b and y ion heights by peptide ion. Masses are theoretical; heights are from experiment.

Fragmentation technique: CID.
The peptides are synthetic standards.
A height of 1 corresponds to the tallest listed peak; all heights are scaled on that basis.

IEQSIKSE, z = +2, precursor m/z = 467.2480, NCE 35
pk 148.060 0.19 "y1"
pk 235.092 0.44 "y2"
pk 238.639 0.03 "y4^2"
pk 243.134 1.00 "b2"
pk 346.185 0.64 "y6^2"
pk 350.205 0.05 "b6^2"
pk 363.187 0.44 "y3"
pk 371.193 0.37 "b3"
pk 393.721 0.08 "b7^2"
pk 410.706 0.38 "y7^2"
pk 458.225 0.19 "b4"
pk 476.271 0.12 "y4"
pk 563.304 0.47 "y5"
pk 571.309 0.27 "b5"
pk 691.362 0.69 "y6"
pk 699.404 0.11 "b6"
pk 786.436 0.04 "b7"
pk 820.405 0.05 "y7"

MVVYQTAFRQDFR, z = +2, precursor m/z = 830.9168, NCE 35
pk 322.187 0.48 "y2"
pk 330.185 0.01 "b3"
pk 565.273 0.02 "y4"
pk 666.328 0.02 "y10^2"
pk 715.862 0.03 "y11^2"
pk 1096.561 0.02 "b9"
pk 1339.646 1.00 "b11"
pk 1486.715 0.03 "b12"

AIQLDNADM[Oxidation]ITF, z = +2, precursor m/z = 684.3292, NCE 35
pk 267.134 0.45 "y2"
pk 313.187 0.23 "b3"
pk 380.218 0.06 "y3"
pk 426.271 0.19 "b4"
pk 527.253 0.13 "y4"
pk 541.298 0.26 "b5"
pk 642.280 0.39 "y5"
pk 655.341 0.29 "b6"
pk 713.317 0.19 "y6"
pk 726.378 0.32 "b7"
pk 827.360 0.29 "y7"
pk 841.405 0.13 "b8"
pk 942.387 0.23 "y8"
pk 988.440 0.26 "b9"
pk 1055.471 0.19 "y9"
pk 1101.525 1.00 "b10"
pk 1202.572 0.29 "b11"

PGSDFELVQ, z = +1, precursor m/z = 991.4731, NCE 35
pk 357.140 0.14 "b4"
pk 504.209 0.05 "b5"
pk 633.251 0.21 "b6"
pk 635.340 0.03 "y5"
pk 746.336 0.39 "b7"
pk 845.404 1.00 "b8"
pk 894.420 0.02 "y8"

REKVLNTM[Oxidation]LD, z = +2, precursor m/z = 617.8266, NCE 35
pk 247.129 0.08 "y2"
pk 286.151 0.15 "b2"
pk 394.164 0.15 "y3"
pk 414.246 0.23 "b3"
pk 421.248 0.08 "b7^2"
pk 495.212 0.85 "y4"
pk 513.314 0.62 "b4"
pk 551.308 1.00 "b9^2"
pk 609.255 0.38 "y5"
pk 626.398 0.62 "b5"
pk 722.339 0.23 "y6"
pk 740.441 0.77 "b6"
pk 821.407 0.08 "y7"
pk 841.489 0.31 "b7"
pk 988.524 0.23 "b8"